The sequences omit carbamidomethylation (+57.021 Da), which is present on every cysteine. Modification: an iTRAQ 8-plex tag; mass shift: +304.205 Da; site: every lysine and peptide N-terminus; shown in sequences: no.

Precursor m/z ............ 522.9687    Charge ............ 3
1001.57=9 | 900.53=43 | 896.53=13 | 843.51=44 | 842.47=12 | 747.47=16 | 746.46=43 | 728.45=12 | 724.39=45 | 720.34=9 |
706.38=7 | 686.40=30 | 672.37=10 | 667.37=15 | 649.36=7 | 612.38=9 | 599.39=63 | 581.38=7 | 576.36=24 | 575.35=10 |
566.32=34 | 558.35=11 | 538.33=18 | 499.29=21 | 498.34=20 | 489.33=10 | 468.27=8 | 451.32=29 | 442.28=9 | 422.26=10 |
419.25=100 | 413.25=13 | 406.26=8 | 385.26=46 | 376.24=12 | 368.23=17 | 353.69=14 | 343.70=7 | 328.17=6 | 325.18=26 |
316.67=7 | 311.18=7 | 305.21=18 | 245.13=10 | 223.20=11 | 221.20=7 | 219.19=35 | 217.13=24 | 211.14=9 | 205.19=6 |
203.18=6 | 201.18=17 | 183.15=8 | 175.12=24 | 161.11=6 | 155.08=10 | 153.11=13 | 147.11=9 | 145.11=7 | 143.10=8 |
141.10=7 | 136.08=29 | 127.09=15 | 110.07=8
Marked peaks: 127.09 GP-CO internal; 155.08 GP internal; 175.12 y1; 183.15 LP-CO internal; 211.14 LP internal; 217.13 PF-CO internal; 245.13 PF internal; 305.21 whole tag; 368.23 y3-NH3; 385.26 y3; 413.25 y7-H2O²⁺; 419.25 b1; 422.26 y7²⁺; 498.34 y4; 538.33 a2; 566.32 b2; 581.38 y5-H2O; 599.39 y5; 649.36 b3-H2O; 667.37 b3; 706.38 b4-H2O; 724.39 b4; 728.45 y6-H2O; 746.46 y6; 843.51 y7; 900.53 y8; 1001.57 y9
Best hit: NFTGPFTLPLR 99%
Formula: C67[13C]7H115N18[15N]O18; Calculated mass: 1565.8873 Da; Bonds covered: 9 of 10; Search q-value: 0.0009; Source protein: Glycerate dehydrogenase (PTTT1_LOCUS55565, A0A8J9XAX0)

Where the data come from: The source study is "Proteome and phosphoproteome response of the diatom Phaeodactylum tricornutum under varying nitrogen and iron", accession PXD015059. Sample species: Phaeodactylum tricornutum. Proteins were cut into peptides with trypsin. Acquisition was done on LTQ Orbitrap Velos.